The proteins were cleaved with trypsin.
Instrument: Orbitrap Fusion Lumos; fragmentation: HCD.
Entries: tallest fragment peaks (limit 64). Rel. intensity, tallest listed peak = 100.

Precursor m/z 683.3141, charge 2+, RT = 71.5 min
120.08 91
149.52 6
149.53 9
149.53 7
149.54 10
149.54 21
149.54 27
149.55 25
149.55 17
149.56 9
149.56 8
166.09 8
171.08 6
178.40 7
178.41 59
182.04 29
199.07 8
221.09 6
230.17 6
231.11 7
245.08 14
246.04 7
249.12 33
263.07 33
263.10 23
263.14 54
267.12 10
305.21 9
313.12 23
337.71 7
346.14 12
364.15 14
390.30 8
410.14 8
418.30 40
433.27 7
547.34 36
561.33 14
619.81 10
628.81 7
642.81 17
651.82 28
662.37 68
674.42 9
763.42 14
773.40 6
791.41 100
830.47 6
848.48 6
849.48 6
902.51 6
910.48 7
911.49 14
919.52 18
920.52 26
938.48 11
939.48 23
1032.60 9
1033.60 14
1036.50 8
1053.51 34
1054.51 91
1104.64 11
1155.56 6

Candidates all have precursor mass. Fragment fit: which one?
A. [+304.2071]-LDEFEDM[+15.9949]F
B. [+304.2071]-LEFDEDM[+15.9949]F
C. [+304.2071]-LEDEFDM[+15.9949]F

C, peptide [+304.2071]-LEDEFDM[+15.9949]F. Matched b and y ion counts: 6 for A, 6 for B and 8 for C.

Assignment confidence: 99%
Matched peaks: 120.08 is imm. F, 166.09 is y(1), 249.12 is y(2)-64, 305.21 is cleaved tag, 313.12 is y(2), 364.15 is y(3)-64, 390.30 is a(1), 410.14 is y(3)-18, 418.30 is b(1), 547.34 is b(2), 662.37 is b(3), 763.42 is a(4), 773.40 is b(4)-18, 791.41 is b(4), 910.48 is a(5), 938.48 is b(5), 1053.51 is b(6)